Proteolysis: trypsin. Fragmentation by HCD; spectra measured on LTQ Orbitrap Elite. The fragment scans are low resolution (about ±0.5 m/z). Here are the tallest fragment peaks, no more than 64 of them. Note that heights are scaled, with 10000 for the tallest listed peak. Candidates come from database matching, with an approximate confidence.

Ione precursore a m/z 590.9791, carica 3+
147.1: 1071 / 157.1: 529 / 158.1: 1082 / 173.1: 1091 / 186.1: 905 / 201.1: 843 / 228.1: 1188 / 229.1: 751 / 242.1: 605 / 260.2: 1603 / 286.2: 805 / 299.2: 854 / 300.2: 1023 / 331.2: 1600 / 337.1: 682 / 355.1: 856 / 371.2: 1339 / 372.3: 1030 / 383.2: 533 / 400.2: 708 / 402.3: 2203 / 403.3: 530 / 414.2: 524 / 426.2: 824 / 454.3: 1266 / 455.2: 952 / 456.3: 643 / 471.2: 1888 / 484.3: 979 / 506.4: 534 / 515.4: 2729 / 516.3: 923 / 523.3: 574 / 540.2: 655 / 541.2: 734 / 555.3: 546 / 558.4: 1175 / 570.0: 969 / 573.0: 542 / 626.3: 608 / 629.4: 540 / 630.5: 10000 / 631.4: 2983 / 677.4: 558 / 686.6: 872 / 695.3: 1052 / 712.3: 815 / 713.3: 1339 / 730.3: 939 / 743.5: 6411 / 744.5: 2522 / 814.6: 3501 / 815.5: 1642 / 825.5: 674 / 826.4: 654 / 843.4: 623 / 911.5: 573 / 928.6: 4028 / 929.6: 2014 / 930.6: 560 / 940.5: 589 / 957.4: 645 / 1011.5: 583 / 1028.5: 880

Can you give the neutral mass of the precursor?
Evaluating 3 × (m/z − 1.00728) gives 1769.915 Da.

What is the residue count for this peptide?
Peptide length = 18 residues.

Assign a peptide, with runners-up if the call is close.
GDLNADGSINALDIAALK
Certainty: 99%

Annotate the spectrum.
630.5: y6, 743.5: y7, 928.6: y9, 814.6: y8, 631.4: y6 isotope, 515.4: y5, 744.5: y7 isotope, 402.3: y4, 929.6: y9 isotope, 471.2: b5, 815.5: y8 isotope, 260.2: y2, 331.2: y3, 713.3: b8-NH3, 454.3: b5-NH3, 173.1: b2, 147.1: y1, 730.3: b8, 516.3: y5 isotope, 1028.5: b11, 686.6: y14^2+, 286.2: b3, 400.2: b4, 825.5: b9-H2O, 957.4: b10, 843.4: b9, 626.3: b7-NH3, 242.1: y2-H2O, 940.5: b10-NH3, 1011.5: b11-NH3, 911.5: y9-NH3, 383.2: b4-NH3, 403.3: y4 isotope

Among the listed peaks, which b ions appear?
b2, b3, b4, b5, b8, b9, b10 and b11.

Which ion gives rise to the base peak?
m/z 630.5 is identified as y6, representing the last 6 residues (DIAALK), charge 1+.